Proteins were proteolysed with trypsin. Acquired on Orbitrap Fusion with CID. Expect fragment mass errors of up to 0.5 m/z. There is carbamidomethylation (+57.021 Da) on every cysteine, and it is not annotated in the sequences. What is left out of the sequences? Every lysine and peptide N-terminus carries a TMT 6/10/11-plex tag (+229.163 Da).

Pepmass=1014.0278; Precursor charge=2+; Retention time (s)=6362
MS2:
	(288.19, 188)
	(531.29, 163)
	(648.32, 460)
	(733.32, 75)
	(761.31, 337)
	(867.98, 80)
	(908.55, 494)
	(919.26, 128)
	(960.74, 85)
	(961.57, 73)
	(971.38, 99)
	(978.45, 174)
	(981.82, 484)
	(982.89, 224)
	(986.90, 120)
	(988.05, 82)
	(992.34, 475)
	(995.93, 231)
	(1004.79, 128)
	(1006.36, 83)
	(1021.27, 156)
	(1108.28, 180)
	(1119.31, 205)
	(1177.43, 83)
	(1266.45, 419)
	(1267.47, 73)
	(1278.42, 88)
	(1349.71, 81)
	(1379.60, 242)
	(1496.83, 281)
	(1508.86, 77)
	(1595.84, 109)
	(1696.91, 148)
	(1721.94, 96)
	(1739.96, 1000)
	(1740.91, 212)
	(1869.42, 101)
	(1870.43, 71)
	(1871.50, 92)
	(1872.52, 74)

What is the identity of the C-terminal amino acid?
R, that is, arginine.

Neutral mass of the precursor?
It comes to 2026.041 Da, via (m/z − 1.00728) × 2.

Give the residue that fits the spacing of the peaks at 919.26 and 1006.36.
Difference 87.10, in line with serine (S) (residue mass 87.03).

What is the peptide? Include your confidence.
TTSEIFLSSTAEGADLR, firm

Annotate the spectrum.
288.19 = y2+, 531.29 = y5+, 648.32 = b4+, 733.32 = a5+, 761.31 = b5+, 908.55 = b6+, 919.26 = y9+, 1004.79 = parent-H2O++, 1006.36 = y10+, 1021.27 = b7+, 1119.31 = y11+, 1177.43 = b9-H2O+, 1266.45 = y12+, 1267.47 = y12+ 13C, 1349.71 = b11-H2O+, 1379.60 = y13+, 1496.83 = b12+, 1508.86 = y14+, 1595.84 = y15+, 1696.91 = y16+, 1721.94 = b15-H2O+, 1739.96 = b15+, 1740.91 = b15+ 13C